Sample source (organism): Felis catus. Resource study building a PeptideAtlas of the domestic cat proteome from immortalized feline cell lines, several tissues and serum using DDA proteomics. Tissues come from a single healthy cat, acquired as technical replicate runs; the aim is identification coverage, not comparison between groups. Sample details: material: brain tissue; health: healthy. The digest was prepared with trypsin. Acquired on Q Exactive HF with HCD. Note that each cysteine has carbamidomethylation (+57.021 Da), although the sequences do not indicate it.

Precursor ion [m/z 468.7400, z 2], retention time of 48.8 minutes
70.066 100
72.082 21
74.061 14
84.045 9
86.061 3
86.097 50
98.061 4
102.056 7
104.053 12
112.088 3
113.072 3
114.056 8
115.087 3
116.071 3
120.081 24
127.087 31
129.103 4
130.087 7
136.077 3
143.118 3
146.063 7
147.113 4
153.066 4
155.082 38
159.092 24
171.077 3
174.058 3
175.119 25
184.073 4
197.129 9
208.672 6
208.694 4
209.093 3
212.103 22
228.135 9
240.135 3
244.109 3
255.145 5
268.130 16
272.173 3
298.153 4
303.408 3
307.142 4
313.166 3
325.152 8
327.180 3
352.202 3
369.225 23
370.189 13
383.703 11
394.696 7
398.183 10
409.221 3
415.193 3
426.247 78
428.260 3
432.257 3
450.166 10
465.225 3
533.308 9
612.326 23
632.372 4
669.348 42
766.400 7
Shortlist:
* (ac)-AGPGWGPPR, 99%
Formula: C43H61N13O11
Intensity explained: 64%
From protein: Serine/threonine-protein kinase ULK3 (ULK3, A0ABI8A0W4)
Protein positions: 2-10
Neutral mass: 935.465 Da
Order not shown by the fragments: none
Ion assignments:
70.066 100 immonium P
72.082 21 unassigned
74.061 14 unassigned
84.045 9 unassigned
86.061 3 a(1)
86.097 50 unassigned
98.061 4 unassigned
102.056 7 unassigned
104.053 12 unassigned
112.088 3 immonium R-NH3
113.072 3 unassigned
114.056 8 b(1)
115.087 3 unassigned
116.071 3 unassigned
120.081 24 unassigned
127.087 31 GP-CO internal
129.103 4 unassigned
130.087 7 unassigned
136.077 3 unassigned
143.118 3 unassigned
146.063 7 unassigned
147.113 4 unassigned
153.066 4 b(2)-H2O
155.082 38 GP internal
159.092 24 immonium W
171.077 3 b(2)
174.058 3 unassigned
175.119 25 y(1)
184.073 4 unassigned
197.129 9 unassigned
208.672 6 unassigned
208.694 4 unassigned
209.093 3 unassigned
212.103 22 GPG internal
228.135 9 unassigned
240.135 3 a(3)
244.109 3 GW internal
255.145 5 y(2)-NH3
268.130 16 b(3)
272.173 3 y(2)
298.153 4 y(5)-NH3^2
303.408 3 unassigned
307.142 4 b(4)-H2O
313.166 3 unassigned
325.152 8 b(4)
327.180 3 unassigned
352.202 3 y(3)-NH3
369.225 23 y(3)
370.189 13 unassigned
383.703 11 y(7)^2
394.696 7 unassigned
398.183 10 GPGW internal
409.221 3 y(4)-NH3
415.193 3 unassigned
426.247 78 y(4)
428.260 3 unassigned
432.257 3 unassigned
450.166 10 unassigned
465.225 3 unassigned
533.308 9 unassigned
612.326 23 y(5)
632.372 4 unassigned
669.348 42 y(6)
766.400 7 y(7)